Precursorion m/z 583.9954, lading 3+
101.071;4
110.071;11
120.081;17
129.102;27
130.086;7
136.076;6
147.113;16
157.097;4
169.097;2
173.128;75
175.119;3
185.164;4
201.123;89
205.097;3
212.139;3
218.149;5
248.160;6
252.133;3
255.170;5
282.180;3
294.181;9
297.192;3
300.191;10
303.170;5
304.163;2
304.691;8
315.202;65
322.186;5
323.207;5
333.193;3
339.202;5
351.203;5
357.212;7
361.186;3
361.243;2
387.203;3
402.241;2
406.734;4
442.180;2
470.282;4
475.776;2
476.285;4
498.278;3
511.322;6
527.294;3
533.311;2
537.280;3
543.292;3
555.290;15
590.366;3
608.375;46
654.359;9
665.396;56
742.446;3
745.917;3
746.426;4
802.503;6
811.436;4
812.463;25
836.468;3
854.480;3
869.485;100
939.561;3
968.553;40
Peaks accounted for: y1+ +K at 147.113, y2+ +T at 248.160, y3+ +L at 361.243, y8+ at 802.503, y9+ +H at 939.561, y9++ at 470.282, y13++ at 745.917, y1-H2O+ at 129.102, y1-NH3+ at 130.086, imm. Q at 101.071, imm. H at 110.071, imm. F at 120.081, imm. Y at 136.076, y13++ isotope at 746.426
Assignment: KMYFIQHGVVSVLTK - 90%
Molecular formula: C82H132N20O20S
Error: -0.2 ppm
Bonds covered: 6 of 14
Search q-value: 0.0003
Likely also present: SLVGFGPPVPAK (2+), giving b2+ at 201.123, y2+ at 218.149, b3+ at 300.191, y3+ at 315.202, b4+ at 357.212, y5+ at 511.322, y6+ at 608.375, y7+ at 665.396, y8+ at 812.463, b9+ at 854.480, y9+ at 869.485, y10+ at 968.553

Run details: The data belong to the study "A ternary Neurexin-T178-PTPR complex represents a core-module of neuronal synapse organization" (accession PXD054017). Species listed for the study: Mus musculus and Rattus norvegicus. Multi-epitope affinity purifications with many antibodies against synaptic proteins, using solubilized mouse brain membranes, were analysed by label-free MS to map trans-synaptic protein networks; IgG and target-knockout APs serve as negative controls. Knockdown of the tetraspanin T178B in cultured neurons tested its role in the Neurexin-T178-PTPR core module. Proteolysis was carried out with trypsin. Fragmented using HCD.